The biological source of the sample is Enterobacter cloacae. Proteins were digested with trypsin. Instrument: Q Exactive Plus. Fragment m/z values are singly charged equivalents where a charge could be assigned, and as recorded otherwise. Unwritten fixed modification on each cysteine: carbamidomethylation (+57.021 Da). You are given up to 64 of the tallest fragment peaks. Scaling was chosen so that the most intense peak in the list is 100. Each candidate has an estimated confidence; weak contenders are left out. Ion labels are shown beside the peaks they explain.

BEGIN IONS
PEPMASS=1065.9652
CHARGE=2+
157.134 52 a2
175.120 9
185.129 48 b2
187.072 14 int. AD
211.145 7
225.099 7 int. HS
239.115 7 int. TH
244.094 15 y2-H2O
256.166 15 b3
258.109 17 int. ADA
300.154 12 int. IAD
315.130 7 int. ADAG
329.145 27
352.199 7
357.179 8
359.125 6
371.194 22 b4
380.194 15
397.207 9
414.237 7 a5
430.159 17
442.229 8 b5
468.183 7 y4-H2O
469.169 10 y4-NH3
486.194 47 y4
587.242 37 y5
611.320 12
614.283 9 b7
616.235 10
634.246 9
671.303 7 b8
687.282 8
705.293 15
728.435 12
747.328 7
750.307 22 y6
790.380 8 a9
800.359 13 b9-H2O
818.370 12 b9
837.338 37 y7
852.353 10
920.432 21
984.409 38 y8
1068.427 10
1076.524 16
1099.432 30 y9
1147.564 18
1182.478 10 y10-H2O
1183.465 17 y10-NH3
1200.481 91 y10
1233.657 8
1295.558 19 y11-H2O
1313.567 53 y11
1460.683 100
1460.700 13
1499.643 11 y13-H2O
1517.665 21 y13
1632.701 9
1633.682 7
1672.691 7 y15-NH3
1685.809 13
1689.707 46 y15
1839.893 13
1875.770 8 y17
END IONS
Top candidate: AIADAGDGFITDFSYTHSEN
Estimated confidence: 99%
Monoisotopic mass: 2129.9178 Da | Bonds covered: 14 of 19 | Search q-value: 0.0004 | Protein match: Uncharacterized protein (HWQ14_22000, A0A7H8UJU6)